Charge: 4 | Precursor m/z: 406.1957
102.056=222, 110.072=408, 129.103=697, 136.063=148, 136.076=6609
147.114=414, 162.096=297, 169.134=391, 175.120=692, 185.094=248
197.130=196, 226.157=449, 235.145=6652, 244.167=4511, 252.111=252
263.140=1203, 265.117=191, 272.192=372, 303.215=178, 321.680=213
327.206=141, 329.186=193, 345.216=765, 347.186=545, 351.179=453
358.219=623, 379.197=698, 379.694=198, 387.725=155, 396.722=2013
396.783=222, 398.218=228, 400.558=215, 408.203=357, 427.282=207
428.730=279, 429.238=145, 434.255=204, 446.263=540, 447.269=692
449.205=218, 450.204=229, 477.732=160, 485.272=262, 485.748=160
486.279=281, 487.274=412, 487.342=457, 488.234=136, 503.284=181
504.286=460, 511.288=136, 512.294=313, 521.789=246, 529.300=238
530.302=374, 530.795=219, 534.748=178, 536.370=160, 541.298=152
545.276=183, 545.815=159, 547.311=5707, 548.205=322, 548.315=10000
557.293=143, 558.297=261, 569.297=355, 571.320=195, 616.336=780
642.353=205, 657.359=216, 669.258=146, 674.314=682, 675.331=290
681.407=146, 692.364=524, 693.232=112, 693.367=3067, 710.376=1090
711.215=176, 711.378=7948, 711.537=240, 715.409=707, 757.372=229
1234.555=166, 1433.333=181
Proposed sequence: HNVGEDNVDAHMKR
Match confidence: strong
Mods: none; Elemental formula: C65H104N24O23S; Precursor mass error: +6.8 ppm; Matched intensity: 7%; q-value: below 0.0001; Measured neutral mass: 1620.754 Da; Order taken from the database: H1-N2, E5-D6
Interpreted peaks: imm(E) 102.056, imm(H) 110.072, y1 175.120, b2 252.111, y2 303.215, y5^2 321.680, b3 351.179, y6^2 379.197, b4 408.203, y7^2 428.730, y3 434.255, y8^2 485.748, y9-NH3^2 534.748, y4 571.320, y5 642.353, y6 757.372

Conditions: Label-free proteomics of sulfate-reducing bacteria grown on different alcohols as electron donors, with lactate as a non-alcohol control, to identify the alcohol dehydrogenases and aldehyde oxidoreductases used. Desulfofundulus kuznetsovii TPOSR was grown on methanol, ethanol, propanediols, butanol, pentanol and heptanol, with and without cobalt and vitamin B12. Desulfofundulus australicum and Solidesulfovibrio carbinolicus were grown on methanol, ethanol and lactate, in biological triplicates. Sample details: material: cells; genotype: wild type; treatment: electron donor: ethanol; dose: 20 mM; medium: sulfate basal medium with cobalt and vitamin B12; time: mid-exponential phase. Digestion protease: trypsin. Recorded with HCD fragmentation (instrument: Orbitrap Exploris 480).